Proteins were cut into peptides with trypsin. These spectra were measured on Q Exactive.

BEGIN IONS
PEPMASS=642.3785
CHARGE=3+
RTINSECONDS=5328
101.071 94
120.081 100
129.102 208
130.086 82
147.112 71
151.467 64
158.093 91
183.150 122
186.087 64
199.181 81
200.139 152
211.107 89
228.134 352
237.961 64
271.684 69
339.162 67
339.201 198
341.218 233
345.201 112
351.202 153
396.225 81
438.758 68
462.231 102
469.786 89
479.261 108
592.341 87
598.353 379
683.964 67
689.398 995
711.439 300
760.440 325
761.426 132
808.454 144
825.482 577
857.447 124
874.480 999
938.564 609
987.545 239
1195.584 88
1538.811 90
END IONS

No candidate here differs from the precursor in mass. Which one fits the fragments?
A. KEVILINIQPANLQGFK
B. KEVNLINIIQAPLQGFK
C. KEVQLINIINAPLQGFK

Option: C; peptide: KEVQLINIINAPLQGFK. Matched b and y ions: 5 for A, 7 for B and 13 for C.

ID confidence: confident, 99%
Annotated peaks: y1 (147.11); y3 (351.20); y4 (479.26); y5 (592.34); y6 (689.40); y6 2+ (345.20); y7 (760.44); y8 (874.48); b5 (598.35); b6 (711.44); b7 (825.48); b8 (938.56); b8 2+ (469.79); y1-H2O (129.10); y1-NH3 (130.09); y4-NH3 (462.23); y8-NH3 (857.45); b3-H2O (339.20); b7-NH3 (808.45); internal-NA-CO (158.09); internal-NA (186.09); internal-VQ-CO (200.14); internal-VQ (228.13); internal-VQL (341.22); internal-INAP (396.23); imm Q (101.07); imm F (120.08)